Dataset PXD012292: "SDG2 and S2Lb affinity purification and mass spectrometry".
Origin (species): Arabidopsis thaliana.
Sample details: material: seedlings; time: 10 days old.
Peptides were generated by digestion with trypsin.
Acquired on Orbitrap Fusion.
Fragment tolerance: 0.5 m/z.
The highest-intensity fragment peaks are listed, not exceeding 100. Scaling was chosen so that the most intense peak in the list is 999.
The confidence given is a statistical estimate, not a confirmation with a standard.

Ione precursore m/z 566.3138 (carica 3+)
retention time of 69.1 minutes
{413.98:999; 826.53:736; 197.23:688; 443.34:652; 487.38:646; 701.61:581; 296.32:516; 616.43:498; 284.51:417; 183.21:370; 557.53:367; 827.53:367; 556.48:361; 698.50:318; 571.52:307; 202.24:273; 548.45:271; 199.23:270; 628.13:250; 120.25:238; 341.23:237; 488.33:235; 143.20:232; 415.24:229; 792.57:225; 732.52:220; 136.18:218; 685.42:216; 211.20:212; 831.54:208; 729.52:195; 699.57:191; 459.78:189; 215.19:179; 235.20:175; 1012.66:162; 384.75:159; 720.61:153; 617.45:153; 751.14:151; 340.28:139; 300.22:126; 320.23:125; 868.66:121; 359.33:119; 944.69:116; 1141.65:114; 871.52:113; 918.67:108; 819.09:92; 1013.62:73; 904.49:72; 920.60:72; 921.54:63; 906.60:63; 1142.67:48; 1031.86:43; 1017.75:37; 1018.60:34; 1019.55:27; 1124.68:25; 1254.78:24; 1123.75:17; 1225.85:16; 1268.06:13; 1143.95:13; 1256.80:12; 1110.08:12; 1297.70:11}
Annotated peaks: 487.38 y_4+, 616.43 y_5+, 729.52 y_6+, 826.53 y_7+, 413.98 y_7++, 1012.66 y_9+, 1141.65 y_10+, 571.52 y_10++, 1254.78 y_11+, 628.13 y_11++, 701.61 y_12++, 751.14 y_13++, 197.23 b_2+, 296.32 b_3+, 443.34 b_4+, 556.48 b_5+, 685.42 b_6+, 871.52 b_8+, 1124.68 y_10-NH3+, 120.25 imm. F, 488.33 y_4+ iso1, 617.45 y_5+ iso1, 827.53 y_7+ iso1, 1013.62 y_9+ iso1, 1142.67 y_10+ iso1
Top hit: [Delta:H(2)C(2)]-IGVFIEGEPIEPSRK
Certainty: 0.85
Calculated monoisotopic mass: 1695.9196 Da; Precursor error: -0.0 ppm; Cleavages seen: 9 of 14; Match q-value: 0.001